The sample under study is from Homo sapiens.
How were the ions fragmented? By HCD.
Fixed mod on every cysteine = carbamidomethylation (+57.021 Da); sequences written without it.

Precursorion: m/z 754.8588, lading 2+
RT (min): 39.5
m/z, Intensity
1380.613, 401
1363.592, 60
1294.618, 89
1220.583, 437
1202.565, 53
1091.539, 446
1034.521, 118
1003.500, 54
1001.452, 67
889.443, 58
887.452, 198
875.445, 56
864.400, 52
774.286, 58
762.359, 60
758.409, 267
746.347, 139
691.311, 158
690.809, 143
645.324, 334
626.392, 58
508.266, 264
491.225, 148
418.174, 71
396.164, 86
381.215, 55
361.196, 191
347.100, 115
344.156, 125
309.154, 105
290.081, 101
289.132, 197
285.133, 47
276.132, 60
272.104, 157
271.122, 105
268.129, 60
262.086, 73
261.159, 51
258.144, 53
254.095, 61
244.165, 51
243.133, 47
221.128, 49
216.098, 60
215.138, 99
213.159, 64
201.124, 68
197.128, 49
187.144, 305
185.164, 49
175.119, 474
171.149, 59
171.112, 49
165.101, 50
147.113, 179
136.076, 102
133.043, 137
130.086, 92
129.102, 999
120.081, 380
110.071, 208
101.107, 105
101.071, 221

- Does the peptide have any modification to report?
  No modifications to list.

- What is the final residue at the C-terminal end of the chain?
  Arginine (R).

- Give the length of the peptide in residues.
  11 residues.

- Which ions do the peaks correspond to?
    175.119 y1 +R
  361.196 y2 +W
  508.266 y3 +F
  645.324 y4 +H
  758.409 y5 +L
  887.452 y6 +E
  1034.521 y7 +F
  1091.539 y8 +G
  1220.583 y9 +E
  1380.613 y10 +C
  690.809 y10^2
  289.132 b2 +KC
  418.174 b3 +E
  1001.452 b8
  1202.565 y9-18
  1363.592 y10-17
  271.122 b2-18
  272.104 b2-17
  101.107 a1
  746.347 precursor-17^2
  215.138 int EL-28
  243.133 int EL
  262.086 int CE-28
  285.133 int HF
  290.081 int CE
  347.100 int CEG
  110.071 immonium H
  120.081 immonium F
  133.043 immonium C(cam)
  691.311 y10^2 M+1

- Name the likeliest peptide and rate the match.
  KCEGFELHFWR
Estimated probability: 0.99
Alternative assignments: nothing close

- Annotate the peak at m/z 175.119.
  The peak at m/z 175.119 comes from y1, that is, the last residue (R), charge 1+.